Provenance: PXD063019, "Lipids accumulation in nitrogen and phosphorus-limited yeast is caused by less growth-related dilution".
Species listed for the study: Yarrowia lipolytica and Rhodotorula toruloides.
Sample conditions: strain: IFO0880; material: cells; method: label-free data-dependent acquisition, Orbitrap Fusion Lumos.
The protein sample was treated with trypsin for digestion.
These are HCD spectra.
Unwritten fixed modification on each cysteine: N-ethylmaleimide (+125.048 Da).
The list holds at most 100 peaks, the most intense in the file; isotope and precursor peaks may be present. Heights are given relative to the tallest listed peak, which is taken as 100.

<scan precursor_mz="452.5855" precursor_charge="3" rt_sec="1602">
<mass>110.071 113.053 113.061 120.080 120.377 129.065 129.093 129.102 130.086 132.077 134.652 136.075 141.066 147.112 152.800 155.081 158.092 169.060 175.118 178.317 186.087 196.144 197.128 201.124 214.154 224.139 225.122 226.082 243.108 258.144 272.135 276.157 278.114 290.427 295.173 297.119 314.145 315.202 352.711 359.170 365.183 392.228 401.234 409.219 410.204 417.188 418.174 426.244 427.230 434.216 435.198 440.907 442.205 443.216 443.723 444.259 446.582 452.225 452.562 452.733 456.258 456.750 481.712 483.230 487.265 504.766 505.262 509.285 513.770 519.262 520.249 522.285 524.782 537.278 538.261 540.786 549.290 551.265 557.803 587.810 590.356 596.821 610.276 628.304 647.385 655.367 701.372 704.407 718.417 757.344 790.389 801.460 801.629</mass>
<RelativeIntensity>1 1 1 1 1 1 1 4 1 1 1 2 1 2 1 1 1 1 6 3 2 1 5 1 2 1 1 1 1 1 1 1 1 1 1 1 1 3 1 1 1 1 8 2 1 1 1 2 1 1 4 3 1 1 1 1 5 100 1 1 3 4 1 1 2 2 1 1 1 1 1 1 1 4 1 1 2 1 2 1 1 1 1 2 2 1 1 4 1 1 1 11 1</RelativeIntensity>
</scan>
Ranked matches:
#1 QLANQPGGFKPAK | very strong
Mods: none; Formula: C61H98N18O17; Calculated mass: 1354.7357 Da; Precursor mass error: -0.8 ppm; Matched intensity: 31%; Bond coverage: 8 of 12; Observed mass: 1354.735 Da; Termini: one end was not made by the enzyme
Marked peaks: 801.46 y8, 401.23 y8++, 446.58 prec-H2O+++, 704.41 y7, 456.75 y9-NH3++, 129.10 y1-H2O, 537.28 b5-H2O, 315.20 y3, 557.80 y11++, 147.11 y1, 214.15 a2, 549.29 y11-NH3++, 409.22 b4-H2O, 647.39 y6, 487.27 int. PGGFK, 186.09 int. AN, 243.11 int. NQ, 522.29 y10++, 120.08 F immonium, 410.20 b4-NH3, 314.15 int. ANQ, 538.26 b5-NH3, 224.14 b2-H2O, 427.23 b4, 130.09 y1-NH3, 158.09 int. AN-CO, 352.71 y7++, 295.17 b3-H2O, 359.17 int. PGGF, 225.12 b2-NH3, 513.77 y10-NH3++, 201.12 y2-NH3, 444.26 int. FKPA, 155.08 int. PG